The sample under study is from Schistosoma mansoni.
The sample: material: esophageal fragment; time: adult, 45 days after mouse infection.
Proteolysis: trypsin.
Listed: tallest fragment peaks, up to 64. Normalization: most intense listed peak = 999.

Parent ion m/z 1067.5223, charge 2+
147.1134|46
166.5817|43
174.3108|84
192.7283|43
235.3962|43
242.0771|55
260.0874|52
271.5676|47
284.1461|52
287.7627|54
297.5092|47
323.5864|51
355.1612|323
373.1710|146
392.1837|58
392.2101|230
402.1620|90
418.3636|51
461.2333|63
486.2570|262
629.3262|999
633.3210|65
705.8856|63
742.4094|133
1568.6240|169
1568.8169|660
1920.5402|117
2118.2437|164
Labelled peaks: 147.1134: y1, 242.0771: b2-H2O, 260.0874: b2, 355.1612: b3-H2O, 373.1710: b3, 461.2333: y4, 486.2570: b4, 629.3262: y6, 633.3210: b5, 742.4094: y7
Best match: [Carbamidomethyl]-DSLLFEEC[Carbamidomethyl]DILIPAANEK - 40% / something else - 60%